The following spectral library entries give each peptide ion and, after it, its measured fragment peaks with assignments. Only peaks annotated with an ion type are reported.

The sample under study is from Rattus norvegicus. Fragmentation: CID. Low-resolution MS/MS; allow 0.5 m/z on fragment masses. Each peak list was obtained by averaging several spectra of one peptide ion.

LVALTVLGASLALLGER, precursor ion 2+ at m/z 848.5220
<peaks>
304.3 ... 17 "y2"
361.3 ... 94 "y3"
362.3 ... 11 "y3 M+1"
474.4 ... 75 "y4"
475.4 ... 14 "y4 M+1"
579.4 ... 19 "b6-H2O"
587.4 ... 100 "y5"
588.5 ... 20 "y5 M+1"
597.4 ... 16 "b6"
658.4 ... 96 "y6"
659.5 ... 21 "y6 M+1"
692.4 ... 28 "b7-H2O"
710.4 ... 28 "b7"
749.5 ... 14 "b8-H2O"
767.4 ... 14 "b8"
771.5 ... 37 "y7"
772.5 ... 13 "y7 M+1"
907.5 ... 17 "b10-H2O"
925.4 ... 19 "b10"
929.6 ... 28 "y9"
930.6 ... 13 "y9 M+1"
968.6 ... 13 "y10-H2O"
986.6 ... 80 "y10"
987.5 ... 35 "y10 M+1"
1099.6 ... 39 "y11"
1100.6 ... 18 "y11 M+1"
</peaks>
Probability correct: 99%